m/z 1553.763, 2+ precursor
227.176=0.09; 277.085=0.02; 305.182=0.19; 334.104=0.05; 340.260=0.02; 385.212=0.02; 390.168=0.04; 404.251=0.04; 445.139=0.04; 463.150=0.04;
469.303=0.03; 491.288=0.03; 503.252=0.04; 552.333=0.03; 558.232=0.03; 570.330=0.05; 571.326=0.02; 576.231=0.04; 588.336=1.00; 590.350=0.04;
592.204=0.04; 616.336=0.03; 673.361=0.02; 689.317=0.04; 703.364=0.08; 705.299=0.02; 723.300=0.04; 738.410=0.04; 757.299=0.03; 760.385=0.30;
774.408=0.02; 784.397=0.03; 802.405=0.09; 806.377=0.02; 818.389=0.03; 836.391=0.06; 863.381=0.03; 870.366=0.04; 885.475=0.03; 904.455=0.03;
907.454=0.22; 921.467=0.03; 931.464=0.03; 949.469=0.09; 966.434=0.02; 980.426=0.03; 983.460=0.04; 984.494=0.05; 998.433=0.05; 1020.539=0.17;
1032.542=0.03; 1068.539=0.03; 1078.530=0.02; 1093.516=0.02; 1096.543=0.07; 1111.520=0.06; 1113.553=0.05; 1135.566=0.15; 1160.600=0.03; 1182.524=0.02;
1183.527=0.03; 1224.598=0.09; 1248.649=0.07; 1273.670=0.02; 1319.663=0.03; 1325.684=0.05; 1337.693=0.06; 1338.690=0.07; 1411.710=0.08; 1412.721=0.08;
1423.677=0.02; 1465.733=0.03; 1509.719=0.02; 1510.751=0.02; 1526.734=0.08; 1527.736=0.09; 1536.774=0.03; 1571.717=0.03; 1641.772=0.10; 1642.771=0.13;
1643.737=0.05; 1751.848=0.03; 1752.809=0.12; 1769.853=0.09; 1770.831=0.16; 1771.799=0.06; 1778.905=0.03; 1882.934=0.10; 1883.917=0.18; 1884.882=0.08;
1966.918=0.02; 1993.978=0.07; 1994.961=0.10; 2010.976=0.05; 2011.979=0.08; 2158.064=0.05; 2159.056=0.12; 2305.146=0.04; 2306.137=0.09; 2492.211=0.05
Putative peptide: ILLEM(ox)GEFFQIQDDYLDLFGDPSVTGK
Certainty: high
Alternatives: none in contention
Mods: oxidation on M5
Elemental formula: C142H212N30O46S
Bonds covered: 23 of 26
Ions assigned:
227.176: b2
277.085: EM(ox) internal
305.182: y3
340.260: b3
385.212: PSVT internal
390.168: LEM(ox) internal
404.251: y4
463.150: EM(ox)GE internal
469.303: b4
491.288: y5
503.252: LLEM(ox) internal
570.330: y6-18
588.336: y6
616.336: b5
673.361: b6
703.364: y7
738.410: b7-64
760.385: y8
774.408: a7
784.397: b7-18
802.405: b7
885.475: b8-64
907.454: y9
931.464: b8-18
949.469: b8
1020.539: y10
1032.542: b9-64
1068.539: a9
1078.530: b9-18
1096.543: b9
1135.566: y11
1160.600: b10-64
1224.598: b10
1248.649: y12
1319.663: b11-18
1337.693: b11
1338.690: b11 iso1
1411.710: y13
1412.721: y13 iso1
1465.733: b12
1509.719: y14-17
1526.734: y14
1527.736: y14 iso1
1641.772: y15
1642.771: y15 iso1
1752.809: y16-17
1882.934: y17
2010.976: y18
2011.979: y18 iso1
2158.064: y19

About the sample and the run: The sample was taken from Homo sapiens. Sample conditions: material: anti-Flag immunoprecipitate from whole-cell lysate; extract: Flag affinity pull-down, SDS-PAGE gel bands. Digest: trypsin. Measured on Q Exactive HF (HCD).